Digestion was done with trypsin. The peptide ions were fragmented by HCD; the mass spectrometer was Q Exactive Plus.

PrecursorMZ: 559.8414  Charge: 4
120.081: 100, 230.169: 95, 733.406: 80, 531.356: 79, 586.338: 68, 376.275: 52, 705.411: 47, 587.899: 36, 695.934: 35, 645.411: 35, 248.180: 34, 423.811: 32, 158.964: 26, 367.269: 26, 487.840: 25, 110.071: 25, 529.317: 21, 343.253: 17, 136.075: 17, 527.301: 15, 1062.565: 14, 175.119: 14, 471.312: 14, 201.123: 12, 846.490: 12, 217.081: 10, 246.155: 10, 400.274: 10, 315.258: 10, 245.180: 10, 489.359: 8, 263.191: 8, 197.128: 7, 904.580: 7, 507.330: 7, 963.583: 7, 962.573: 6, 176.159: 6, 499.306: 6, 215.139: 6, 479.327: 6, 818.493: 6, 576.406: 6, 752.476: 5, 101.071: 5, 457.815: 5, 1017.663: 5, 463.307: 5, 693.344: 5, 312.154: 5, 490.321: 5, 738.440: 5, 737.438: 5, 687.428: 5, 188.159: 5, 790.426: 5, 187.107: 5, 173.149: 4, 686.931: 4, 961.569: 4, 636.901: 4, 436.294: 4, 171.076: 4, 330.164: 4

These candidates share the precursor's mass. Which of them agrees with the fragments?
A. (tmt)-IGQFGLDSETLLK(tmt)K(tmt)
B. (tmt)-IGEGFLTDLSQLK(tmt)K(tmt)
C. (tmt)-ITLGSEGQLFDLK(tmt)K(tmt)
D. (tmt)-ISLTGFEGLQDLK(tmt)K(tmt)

The answer is B, (tmt)-IGEGFLTDLSQLK(tmt)K(tmt).

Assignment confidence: confident, 99%
Fragment assignments: 101.071 Imm-Q; 120.081 Imm-F; 197.128 internal-LT-H2O; 201.123 internal-LS; 215.139 internal-LT; 217.081 internal-TD; 230.169 cleaved tag; 245.180 y2+++; 312.154 internal-LTD-H2O; 315.258 a1; 330.164 internal-LTD; 343.253 b1; 367.269 y2++; 376.275 y1; 400.274 b2; 423.811 y3++; 479.327 y4-NH3++; 487.840 y4++; 529.317 b3; 531.356 y5++; 586.338 b4; 587.899 y6++; 636.901 y7-NH3++; 645.411 y7++; 686.931 y8-H2O++; 687.428 y8-NH3++; 695.934 y8++; 705.411 a5; 733.406 b5; 752.476 y9++; 818.493 a6; 846.490 b6; 1062.565 b8